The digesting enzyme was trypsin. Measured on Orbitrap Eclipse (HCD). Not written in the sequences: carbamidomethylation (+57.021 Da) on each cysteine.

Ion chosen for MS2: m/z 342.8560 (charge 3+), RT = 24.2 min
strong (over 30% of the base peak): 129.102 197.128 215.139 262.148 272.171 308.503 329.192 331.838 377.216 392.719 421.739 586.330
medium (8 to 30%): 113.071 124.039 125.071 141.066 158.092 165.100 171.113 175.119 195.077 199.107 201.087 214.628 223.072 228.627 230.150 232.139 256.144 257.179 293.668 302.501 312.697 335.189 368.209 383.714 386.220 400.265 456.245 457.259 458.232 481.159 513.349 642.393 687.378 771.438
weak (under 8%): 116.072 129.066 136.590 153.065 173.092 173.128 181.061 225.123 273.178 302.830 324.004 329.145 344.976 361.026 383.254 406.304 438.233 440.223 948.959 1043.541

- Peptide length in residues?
  9 residues in total.

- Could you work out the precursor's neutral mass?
  With 1.00728 as the proton mass, (m/z − 1.00728) × 3 = 1025.546 Da.

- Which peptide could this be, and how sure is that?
  ELPTKEPGR - almost certain

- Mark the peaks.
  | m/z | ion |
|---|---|
| 175.119 | y1 |
| 232.139 | y2 |
| 329.192 | y3 |
| 165.100 | y3++ |
| 458.232 | y4 |
| 586.330 | y5 |
| 293.668 | y5++ |
| 687.378 | y6 |
| 392.719 | y7++ |
| 262.148 | y7+++ |
| 158.092 | y1-NH3 |
| 440.223 | y4-H2O |
| 335.189 | y6-H2O++ |
| 383.714 | y7-H2O++ |
| 225.123 | b2-H2O |
| 215.139 | a2 |
| 456.245 | int. PTKE |